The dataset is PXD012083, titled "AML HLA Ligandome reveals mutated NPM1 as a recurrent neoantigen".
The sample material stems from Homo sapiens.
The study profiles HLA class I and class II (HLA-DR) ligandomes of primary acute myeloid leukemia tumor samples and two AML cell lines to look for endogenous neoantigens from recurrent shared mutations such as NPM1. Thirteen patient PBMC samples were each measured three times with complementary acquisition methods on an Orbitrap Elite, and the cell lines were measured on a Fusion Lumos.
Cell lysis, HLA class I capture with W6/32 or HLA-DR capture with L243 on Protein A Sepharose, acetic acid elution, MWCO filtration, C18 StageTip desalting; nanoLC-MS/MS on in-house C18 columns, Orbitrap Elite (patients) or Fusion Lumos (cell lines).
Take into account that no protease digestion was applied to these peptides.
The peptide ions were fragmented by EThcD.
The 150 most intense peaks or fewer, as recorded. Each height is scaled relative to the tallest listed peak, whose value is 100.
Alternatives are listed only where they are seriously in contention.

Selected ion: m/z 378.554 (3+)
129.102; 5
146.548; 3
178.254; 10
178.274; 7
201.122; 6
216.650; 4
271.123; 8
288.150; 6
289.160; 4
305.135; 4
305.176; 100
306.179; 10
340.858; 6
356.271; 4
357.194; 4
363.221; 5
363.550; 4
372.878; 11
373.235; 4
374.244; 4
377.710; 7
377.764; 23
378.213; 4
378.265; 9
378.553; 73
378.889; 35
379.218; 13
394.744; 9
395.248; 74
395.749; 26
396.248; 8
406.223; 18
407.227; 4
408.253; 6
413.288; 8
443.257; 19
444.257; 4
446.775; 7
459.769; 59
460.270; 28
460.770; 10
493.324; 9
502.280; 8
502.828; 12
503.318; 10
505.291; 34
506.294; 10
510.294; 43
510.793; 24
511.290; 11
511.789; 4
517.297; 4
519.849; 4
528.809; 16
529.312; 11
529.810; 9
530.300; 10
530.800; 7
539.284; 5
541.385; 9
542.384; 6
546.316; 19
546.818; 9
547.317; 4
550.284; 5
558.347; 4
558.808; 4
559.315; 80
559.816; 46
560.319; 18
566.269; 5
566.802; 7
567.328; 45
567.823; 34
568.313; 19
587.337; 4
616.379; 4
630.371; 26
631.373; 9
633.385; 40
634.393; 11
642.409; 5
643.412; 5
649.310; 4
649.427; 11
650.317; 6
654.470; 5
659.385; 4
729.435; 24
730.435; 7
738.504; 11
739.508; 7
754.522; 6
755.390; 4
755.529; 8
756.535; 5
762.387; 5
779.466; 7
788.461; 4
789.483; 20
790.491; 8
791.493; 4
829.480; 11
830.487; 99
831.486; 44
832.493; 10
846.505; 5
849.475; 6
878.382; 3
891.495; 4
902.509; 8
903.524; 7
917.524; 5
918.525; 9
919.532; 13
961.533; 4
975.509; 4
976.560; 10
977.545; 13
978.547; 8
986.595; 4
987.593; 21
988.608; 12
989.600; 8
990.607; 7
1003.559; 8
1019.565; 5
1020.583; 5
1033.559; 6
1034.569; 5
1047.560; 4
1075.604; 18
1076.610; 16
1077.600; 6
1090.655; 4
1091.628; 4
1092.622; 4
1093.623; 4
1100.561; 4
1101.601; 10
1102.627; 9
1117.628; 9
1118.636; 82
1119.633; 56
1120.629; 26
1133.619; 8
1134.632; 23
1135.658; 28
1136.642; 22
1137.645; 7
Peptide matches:
  MRTVKRETL (firm, 99%)
Modifications: none; Calculated mass: 1132.6387 Da; Explained intensity: 48%; Backbone bonds with an ion: 8 of 8; Protein match: Exportin-1 (XPO1, O14980)
Annotation:
373.235: y6++
846.505: y7
502.280: z4
630.371: z5
729.435: z6
830.487: z7
986.595: z8
288.150: b2
305.176: c2
406.223: c3
505.291: c4
633.385: c5
789.483: c6
395.248: c6++
918.525: c7
459.769: c7++
1019.565: c8
510.294: c8++
829.480: y7-NH3
987.593: z8+H
271.123: b2-NH3
917.524: c7-H
372.878: precursor-NH3+++
378.553: precursor+++
567.328: precursor++
201.122: internal TV
306.179: c2 13C
378.889: precursor+++ 13C
395.749: c6++ 13C
396.248: c6++ 13C2
407.227: c3 13C
460.270: c7++ 13C
460.770: c7++ 13C2
506.294: c4 13C
510.793: c8++ 13C
511.290: c8++ 13C2
511.789: c8++ 13C3
631.373: z5 13C
634.393: c5 13C
730.435: z6 13C
790.491: c6 13C
791.493: c6 13C2
831.486: z7 13C
832.493: z7 13C2